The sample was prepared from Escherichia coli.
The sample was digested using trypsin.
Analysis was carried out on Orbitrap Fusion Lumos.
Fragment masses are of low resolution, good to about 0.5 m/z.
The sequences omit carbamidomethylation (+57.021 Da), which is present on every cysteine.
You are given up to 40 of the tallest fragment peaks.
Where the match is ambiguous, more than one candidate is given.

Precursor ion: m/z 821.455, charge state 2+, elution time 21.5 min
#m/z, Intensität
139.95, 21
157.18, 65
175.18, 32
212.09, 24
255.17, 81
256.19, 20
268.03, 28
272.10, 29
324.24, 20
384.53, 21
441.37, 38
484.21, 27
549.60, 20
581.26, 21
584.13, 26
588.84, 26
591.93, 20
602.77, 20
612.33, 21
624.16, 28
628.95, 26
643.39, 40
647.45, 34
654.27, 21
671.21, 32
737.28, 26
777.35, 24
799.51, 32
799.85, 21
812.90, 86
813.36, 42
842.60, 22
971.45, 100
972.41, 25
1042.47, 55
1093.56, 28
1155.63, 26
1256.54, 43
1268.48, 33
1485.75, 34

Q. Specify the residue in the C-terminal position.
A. Arginine, R.

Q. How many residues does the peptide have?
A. Length: 15 residues.

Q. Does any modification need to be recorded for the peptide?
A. No modification to report.

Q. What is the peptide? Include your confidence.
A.
- RKTTLAPNTQTASPR | 99%

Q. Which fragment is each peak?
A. y1-H2O+ at 157.18, y1+ at 175.18, b2-NH3+ at 268.03, y2+ at 272.10, y12++ at 628.95, a6+ at 643.39, b6-NH3+ at 654.27, b6+ at 671.21, parent-NH3++ at 813.36, y9+ at 971.45, y9+ isotope at 972.41, y10+ at 1042.47, b10-H2O+ at 1093.56, y11+ at 1155.63, y12+ at 1256.54, y14+ at 1485.75

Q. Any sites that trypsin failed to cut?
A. 2 skipped, after R1 and K2.

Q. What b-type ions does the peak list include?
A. b6.

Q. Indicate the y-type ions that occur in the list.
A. y1, y2, y9, y10, y11, y12 and y14.